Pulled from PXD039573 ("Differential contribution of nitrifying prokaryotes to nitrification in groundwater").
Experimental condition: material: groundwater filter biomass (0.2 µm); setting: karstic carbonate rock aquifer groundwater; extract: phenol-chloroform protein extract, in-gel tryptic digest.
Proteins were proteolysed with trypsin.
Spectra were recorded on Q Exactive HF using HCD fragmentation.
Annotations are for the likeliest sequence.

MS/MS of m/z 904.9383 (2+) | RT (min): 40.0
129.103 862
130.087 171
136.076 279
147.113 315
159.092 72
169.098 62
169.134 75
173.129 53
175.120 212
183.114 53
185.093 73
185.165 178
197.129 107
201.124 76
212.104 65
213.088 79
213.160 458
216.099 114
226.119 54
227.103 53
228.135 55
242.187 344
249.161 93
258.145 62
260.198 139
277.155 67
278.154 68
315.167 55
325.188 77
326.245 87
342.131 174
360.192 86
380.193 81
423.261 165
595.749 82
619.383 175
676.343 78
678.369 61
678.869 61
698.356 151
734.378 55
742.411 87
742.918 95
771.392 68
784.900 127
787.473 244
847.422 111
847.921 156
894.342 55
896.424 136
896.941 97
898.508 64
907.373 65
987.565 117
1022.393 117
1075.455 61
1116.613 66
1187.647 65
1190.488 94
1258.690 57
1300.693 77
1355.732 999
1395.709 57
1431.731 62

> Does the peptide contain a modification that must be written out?
No modification to report.

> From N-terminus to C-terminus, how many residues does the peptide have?
15 amino acid residues.

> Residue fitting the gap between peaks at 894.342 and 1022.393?
The gap comes to 128.051. The residue that fits is glutamine (Q), residue mass 128.059.

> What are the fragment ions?
- y1, 147.113
- y2, 260.198
- y3, 423.261
- y5, 619.383
- y7, 787.473
- y12 2+, 734.378
- y14 2+, 847.422
- b2, 213.088
- b3, 342.131
- b7, 894.342
- b8, 1022.393
- b10, 1190.488
- b10 2+, 595.749
- y1-H2O, 129.103
- y1-NH3, 130.087
- y2-H2O, 242.187
- y8-NH3, 898.508
- a2, 185.093
- precursor-NH3 2+, 896.424
- internal PVY, 360.192
- imm(Y), 136.076
- imm(W), 159.092
- y14 2+ isotope, 847.921

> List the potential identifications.
DPEWNDHQPAPVYIK (confidence 0.99)

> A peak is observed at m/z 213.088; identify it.
m/z 213.088 represents b2, namely the first 2 residues (DP), charge 1+.

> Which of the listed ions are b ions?
b2, b3, b7, b8 and b10.